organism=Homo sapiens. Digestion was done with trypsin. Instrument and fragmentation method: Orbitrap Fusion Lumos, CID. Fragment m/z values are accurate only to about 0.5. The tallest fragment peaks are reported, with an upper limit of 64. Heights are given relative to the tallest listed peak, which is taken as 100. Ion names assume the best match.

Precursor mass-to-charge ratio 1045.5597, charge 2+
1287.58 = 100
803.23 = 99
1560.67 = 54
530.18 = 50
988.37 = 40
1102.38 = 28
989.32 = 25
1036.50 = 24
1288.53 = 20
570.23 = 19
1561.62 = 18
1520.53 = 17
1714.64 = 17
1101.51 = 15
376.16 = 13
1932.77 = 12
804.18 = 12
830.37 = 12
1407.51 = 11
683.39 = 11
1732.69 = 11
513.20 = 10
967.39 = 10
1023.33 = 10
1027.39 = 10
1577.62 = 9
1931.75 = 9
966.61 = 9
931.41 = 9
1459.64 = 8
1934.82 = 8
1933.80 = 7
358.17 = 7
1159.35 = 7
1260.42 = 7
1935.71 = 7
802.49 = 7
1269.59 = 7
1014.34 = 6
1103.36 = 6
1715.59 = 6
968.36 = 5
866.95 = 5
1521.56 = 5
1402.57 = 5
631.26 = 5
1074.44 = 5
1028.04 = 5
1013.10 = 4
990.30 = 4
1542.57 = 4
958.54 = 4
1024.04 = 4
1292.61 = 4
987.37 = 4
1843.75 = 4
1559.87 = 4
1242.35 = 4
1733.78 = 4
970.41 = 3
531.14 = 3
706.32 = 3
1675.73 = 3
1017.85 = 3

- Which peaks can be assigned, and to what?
  m/z 376.16: y1
m/z 513.20: y2
m/z 570.23: y3
m/z 683.39: y4
m/z 830.37: y5
m/z 931.41: y6
m/z 988.37: y7
m/z 1101.51: y8
m/z 1287.58: y9
m/z 1402.57: y10
m/z 1459.64: y11
m/z 1560.67: y12
m/z 1675.73: y13
m/z 1732.69: y14
m/z 866.95: y14 2+
m/z 530.18: b3
m/z 631.26: b4
m/z 803.23: b6
m/z 989.32: b7
m/z 1102.38: b8
m/z 1159.35: b9
m/z 1260.42: b10
m/z 1407.51: b11
m/z 1520.53: b12
m/z 1577.62: b13
m/z 1714.64: b14
m/z 970.41: y7-H2O
m/z 1269.59: y9-H2O
m/z 1242.35: b10-H2O
m/z 1074.44: a8
m/z 1036.50: precursor-H2O 2+
m/z 531.14: b3 M+1
m/z 804.18: b6 M+1
m/z 990.30: b7 M+1
m/z 1103.36: b8 M+1
m/z 1288.53: y9 M+1
m/z 1521.56: b12 M+1
m/z 1561.62: y12 M+1
m/z 1715.59: b14 M+1
m/z 1733.78: y14 M+1

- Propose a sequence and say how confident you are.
  [+229.1629]-QGDTGDWIGTFLGHK[+229.1629] (confidence 99%)

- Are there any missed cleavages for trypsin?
  No site was missed.

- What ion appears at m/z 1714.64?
  m/z 1714.64 is labelled b14, which refers to the first 14 residues (QGDTGDWIGTFLGH), charge 1+.

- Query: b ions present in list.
  b3, b4, b6, b7, b8, b9, b10, b11, b12, b13 and b14.

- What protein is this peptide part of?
  Serine-threonine kinase receptor-associated protein (STRAP, Q9Y3F4), residues 45 to 59.